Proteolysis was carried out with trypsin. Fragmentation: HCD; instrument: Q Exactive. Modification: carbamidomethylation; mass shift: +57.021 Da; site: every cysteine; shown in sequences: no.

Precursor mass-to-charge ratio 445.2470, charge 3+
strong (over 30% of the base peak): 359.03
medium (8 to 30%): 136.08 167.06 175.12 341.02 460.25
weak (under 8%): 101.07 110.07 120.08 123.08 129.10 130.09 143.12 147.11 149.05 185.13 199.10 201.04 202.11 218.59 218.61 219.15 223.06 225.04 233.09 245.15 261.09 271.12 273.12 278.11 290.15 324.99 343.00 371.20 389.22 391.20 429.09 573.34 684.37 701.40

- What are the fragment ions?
  imm. Q: 101.07
imm. Y: 136.08
y1: 175.12
b2-NH3: 261.09
y2-NH3: 273.12
b2: 278.11
y2: 290.15
y3-H2O: 371.20
y3: 389.22
b3: 391.20
y4: 460.25
y5: 573.34
y6-NH3: 684.37
y6: 701.40

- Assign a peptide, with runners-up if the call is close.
  1) YNLK[GG]QIAVDR - 0.99

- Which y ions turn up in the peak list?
  y1, y2, y3, y4, y5 and y6.

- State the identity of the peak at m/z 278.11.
  The ion observed at m/z 278.11 is b2. It represents the first 2 residues (YN), charge 1+.

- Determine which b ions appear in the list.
  b2 and b3.